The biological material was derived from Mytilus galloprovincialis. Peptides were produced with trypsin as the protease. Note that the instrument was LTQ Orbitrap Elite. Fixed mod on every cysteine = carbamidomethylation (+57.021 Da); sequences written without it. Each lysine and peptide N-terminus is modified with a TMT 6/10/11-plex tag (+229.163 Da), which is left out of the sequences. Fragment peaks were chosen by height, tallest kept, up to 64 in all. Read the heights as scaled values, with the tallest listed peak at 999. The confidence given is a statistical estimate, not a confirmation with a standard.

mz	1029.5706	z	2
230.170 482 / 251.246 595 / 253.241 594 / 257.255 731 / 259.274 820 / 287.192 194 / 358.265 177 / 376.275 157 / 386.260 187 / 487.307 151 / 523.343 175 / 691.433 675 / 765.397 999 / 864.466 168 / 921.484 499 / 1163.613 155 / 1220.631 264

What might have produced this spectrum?
GVTYDVGLEGFPAFK 0.99

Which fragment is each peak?
765.397 (b5), 691.433 (y4), 921.484 (b7), 230.170 (whole tag), 1220.631 (b10), 287.192 (b1), 386.260 (b2), 358.265 (a2), 523.343 (y2), 864.466 (b6), 376.275 (y1), 1163.613 (b9), 487.307 (b3)